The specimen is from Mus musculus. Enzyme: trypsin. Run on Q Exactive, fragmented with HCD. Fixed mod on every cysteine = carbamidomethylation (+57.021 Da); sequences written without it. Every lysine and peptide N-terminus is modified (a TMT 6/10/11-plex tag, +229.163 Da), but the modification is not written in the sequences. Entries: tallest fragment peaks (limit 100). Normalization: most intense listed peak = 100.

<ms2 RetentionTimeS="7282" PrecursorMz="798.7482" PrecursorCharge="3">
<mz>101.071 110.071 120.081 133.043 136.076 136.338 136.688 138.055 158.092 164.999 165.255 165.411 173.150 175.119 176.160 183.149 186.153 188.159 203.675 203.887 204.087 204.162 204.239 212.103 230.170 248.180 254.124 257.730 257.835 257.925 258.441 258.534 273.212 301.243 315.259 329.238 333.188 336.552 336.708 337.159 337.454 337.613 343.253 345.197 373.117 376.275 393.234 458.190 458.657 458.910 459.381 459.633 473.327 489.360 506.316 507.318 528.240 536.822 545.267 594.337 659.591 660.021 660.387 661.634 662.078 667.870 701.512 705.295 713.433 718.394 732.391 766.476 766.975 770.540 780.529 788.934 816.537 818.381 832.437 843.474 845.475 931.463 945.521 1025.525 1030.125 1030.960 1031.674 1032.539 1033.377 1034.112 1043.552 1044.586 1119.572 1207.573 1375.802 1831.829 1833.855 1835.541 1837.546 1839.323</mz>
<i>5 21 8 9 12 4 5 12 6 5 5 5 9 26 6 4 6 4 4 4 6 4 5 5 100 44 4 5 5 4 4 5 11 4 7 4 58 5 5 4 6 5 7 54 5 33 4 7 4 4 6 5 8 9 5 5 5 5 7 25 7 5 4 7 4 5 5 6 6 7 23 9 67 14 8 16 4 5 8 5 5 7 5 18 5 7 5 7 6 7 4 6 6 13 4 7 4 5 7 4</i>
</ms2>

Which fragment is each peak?
y1	175.119
y3	333.188
y5	545.267
y6	705.295
y7	818.381
y8	931.463
y10	1207.573
y15²⁺	1025.525
b1	345.197
b5²⁺	536.822
b6²⁺	594.337
b7²⁺	667.870
b8²⁺	732.391
b9²⁺	788.934
b10²⁺	845.475
y1-NH3	158.092
y5-NH3	528.240
int. CPD	373.117
Imm-Q	101.071
Imm-F	120.081
Imm-C(cam)	133.043
tag ion	230.170

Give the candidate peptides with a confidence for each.
N[Deamidated]LKQEDFELLCPDGTR 99%

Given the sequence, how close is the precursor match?
Using the theoretical m/z of 798.7507, one obtains an error of -3.1 ppm.

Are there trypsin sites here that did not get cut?
Yes, 1: after K3.

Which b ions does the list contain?
b1, b5, b6, b7, b8, b9 and b10.

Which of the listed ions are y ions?
y1, y3, y5, y6, y7, y8, y10 and y15.